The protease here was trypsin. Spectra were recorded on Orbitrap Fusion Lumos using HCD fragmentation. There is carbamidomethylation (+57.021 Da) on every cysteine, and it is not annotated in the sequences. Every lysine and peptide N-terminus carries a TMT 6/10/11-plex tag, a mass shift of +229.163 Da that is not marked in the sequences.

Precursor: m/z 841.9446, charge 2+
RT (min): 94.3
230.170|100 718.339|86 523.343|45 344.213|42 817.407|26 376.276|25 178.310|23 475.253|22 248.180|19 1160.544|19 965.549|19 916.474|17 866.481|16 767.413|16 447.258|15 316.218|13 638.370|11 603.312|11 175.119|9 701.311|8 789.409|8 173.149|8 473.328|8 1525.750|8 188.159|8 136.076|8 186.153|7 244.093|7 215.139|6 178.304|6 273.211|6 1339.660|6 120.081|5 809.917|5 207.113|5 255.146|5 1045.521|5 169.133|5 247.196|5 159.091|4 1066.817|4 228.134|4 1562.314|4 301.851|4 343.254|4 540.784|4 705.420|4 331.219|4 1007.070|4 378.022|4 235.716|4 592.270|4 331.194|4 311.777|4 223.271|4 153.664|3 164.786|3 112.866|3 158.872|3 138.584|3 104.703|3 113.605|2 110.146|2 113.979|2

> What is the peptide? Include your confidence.
1. NMQDVVEDFK	firm, 99%

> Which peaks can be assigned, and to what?
120.08: immonium F, 230.17: intact tag, 244.09: internal QD, 316.22: a1, 344.21: b1, 376.28: y1, 447.26: a2, 475.25: b2, 523.34: y2, 603.31: b3, 638.37: y3, 701.31: b4-NH3, 718.34: b4, 767.41: y4, 789.41: a5, 817.41: b5, 866.48: y5, 916.47: b6, 965.55: y6, 1045.52: b7, 1160.54: b8

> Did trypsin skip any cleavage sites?
None.